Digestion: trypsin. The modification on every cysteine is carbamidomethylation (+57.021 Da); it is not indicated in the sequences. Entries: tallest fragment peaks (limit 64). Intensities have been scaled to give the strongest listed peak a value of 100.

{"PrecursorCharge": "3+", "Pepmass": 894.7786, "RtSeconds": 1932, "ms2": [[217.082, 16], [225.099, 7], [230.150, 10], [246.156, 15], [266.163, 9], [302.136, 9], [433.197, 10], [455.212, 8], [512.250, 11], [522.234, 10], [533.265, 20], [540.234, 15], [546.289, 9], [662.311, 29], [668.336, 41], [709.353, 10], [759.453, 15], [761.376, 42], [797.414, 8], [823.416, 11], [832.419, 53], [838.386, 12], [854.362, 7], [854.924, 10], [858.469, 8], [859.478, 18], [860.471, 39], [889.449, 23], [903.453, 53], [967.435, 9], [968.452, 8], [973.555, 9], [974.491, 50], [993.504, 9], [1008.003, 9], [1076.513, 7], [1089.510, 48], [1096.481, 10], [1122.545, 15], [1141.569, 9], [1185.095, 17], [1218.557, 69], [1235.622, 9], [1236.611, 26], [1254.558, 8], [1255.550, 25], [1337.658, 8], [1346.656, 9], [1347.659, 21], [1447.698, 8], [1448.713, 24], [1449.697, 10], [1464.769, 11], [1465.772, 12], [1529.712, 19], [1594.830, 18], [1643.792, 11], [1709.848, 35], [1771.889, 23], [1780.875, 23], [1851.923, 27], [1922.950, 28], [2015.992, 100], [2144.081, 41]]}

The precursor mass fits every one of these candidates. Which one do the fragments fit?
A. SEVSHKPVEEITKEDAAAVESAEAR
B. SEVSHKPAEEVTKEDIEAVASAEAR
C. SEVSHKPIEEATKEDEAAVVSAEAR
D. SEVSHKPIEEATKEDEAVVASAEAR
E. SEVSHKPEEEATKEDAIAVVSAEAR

Option: A; peptide: SEVSHKPVEEITKEDAAAVESAEAR. b and y ion matches: 21 for A, 7 for B, 6 for C, 6 for D and 7 for E.

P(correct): 99%
Peak identities:
- 217.082: b2+
- 225.099: internal SH
- 230.150: internal TK
- 246.156: y2+
- 266.163: internal HK
- 455.212: internal PVEE
- 522.234: b5-H2O+
- 533.265: y5+
- 540.234: b5+
- 662.311: y6+
- 668.336: b6+
- 761.376: y7+
- 797.414: b14++
- 832.419: y8+
- 854.924: b15++
- 903.453: y9+
- 974.491: y10+
- 993.504: b9+
- 1008.003: y19++
- 1089.510: y11+
- 1122.545: b10+
- 1218.557: y12+
- 1235.622: b11+
- 1346.656: y13+
- 1447.698: y14+
- 1464.769: b13+
- 1465.772: b13+ isotope